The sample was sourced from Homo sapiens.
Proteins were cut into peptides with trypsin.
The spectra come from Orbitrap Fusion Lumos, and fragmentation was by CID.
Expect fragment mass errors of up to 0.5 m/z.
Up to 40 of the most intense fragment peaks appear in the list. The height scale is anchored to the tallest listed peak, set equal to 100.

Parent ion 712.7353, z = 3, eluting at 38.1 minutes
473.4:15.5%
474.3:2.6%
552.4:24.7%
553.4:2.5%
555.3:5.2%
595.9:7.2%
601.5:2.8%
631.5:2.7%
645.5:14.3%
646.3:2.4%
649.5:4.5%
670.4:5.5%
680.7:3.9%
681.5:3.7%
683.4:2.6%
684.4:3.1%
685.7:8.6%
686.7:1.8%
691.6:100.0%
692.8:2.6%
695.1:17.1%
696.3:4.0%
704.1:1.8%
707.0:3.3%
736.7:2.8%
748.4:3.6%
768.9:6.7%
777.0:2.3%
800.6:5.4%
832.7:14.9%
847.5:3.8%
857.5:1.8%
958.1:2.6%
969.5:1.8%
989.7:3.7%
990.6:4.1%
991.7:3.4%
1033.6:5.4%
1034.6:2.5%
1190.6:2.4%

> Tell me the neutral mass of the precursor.
The m/z less the proton mass (1.00728), all multiplied by 3, is 2135.184 Da.

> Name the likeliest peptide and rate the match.
(+229.16)-GK(+229.16)ENTDSVVM(+15.99)QPK(+229.16) (confident)

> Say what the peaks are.
m/z 552.4: b(6)++
m/z 695.1: b(9)++
m/z 473.4: y(2)+
m/z 832.7: b(11)++
m/z 645.5: b(8)++
m/z 595.9: b(7)++
m/z 1033.6: y(7)+
m/z 847.5: y(5)+
m/z 748.4: y(4)+
m/z 601.5: y(3)+
m/z 474.3: y(2)+ isotope
m/z 1034.6: y(7)+ isotope
m/z 1190.6: b(7)+

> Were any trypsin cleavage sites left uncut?
Total missed: 1 (after K2).

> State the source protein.
CCAAT/enhancer-binding protein zeta (CEBPZ, Q03701), residues 769 to 781.